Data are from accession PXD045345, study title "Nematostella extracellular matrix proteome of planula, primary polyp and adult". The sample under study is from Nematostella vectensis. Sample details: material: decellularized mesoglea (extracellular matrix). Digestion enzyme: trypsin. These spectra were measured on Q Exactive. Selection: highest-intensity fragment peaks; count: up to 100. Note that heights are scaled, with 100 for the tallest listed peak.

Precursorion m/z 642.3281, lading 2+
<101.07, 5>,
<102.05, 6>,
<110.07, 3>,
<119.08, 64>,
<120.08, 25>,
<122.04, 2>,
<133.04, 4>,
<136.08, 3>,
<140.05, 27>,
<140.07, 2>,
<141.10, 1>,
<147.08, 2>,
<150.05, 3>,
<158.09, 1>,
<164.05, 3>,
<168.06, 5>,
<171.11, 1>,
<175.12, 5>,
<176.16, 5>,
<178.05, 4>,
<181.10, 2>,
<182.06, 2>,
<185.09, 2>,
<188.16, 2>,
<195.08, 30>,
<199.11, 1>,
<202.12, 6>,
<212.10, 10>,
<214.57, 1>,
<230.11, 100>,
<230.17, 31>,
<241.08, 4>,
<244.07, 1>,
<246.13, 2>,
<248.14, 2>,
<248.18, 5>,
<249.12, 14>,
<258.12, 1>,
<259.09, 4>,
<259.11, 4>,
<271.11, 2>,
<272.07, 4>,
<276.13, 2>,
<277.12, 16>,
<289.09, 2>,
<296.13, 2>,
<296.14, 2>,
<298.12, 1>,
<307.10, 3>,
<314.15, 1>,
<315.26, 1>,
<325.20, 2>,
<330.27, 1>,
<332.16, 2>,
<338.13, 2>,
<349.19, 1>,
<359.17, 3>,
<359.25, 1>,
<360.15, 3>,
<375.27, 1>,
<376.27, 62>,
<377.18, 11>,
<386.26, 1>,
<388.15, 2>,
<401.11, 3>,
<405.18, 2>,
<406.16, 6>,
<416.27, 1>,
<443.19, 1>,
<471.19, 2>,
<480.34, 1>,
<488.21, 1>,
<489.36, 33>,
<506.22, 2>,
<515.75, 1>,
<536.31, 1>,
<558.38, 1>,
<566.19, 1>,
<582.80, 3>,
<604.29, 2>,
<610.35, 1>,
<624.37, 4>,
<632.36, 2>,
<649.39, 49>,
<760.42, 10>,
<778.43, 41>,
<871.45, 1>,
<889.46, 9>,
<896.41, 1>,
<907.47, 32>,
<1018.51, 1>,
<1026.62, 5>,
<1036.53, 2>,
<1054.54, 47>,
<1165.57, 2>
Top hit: TQFEEC[Carbamidomethyl]LK[TMT6plex]
Conf.: near certain, 99%
PTMs: carbamidomethylation on C6 and a TMT 6/10/11-plex tag on K8; Elemental formula: C53[13C]4H91N12[15N]O18S; Calculated monoisotopic mass: 1282.6430 Da; Error: -1.1 ppm; Cleavages seen: 6 of 7; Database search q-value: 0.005; Source protein: Uncharacterized protein (NEMVEDRAFT_v1g240988, A7RVK1); Residues the ladder does not order: T1-Q2
Assigned peaks: 376.27 is y1, 489.36 is y2, 649.39 is y3, 778.43 is y4, 907.47 is y5, 1054.54 is y6, 230.11 is b2, 377.18 is b3, 506.22 is b4, 359.25 is y1-NH3, 632.36 is y3-NH3, 760.42 is y4-H2O, 889.46 is y5-H2O, 1036.53 is y6-H2O, 1165.57 is y7-NH3, 582.80 is y7-H2O++, 212.10 is b2-H2O, 359.17 is b3-H2O, 360.15 is b3-NH3, 488.21 is b4-H2O, 202.12 is a2, 349.19 is a3, 241.08 is internal EE-H2O, 248.14 is internal QF-CO, 249.12 is internal FE-CO, 259.09 is internal EE, 259.11 is internal FE-H2O, 276.13 is internal QF, 277.12 is internal FE, 388.15 is internal FEE-H2O, 405.18 is internal QFE, 406.16 is internal FEE, 566.19 is internal FEEC[Carbamidomethyl], 101.07 is Q immonium, 102.05 is E immonium, 120.08 is F immonium, 133.04 is C(cam) immonium, 230.17 is tag ion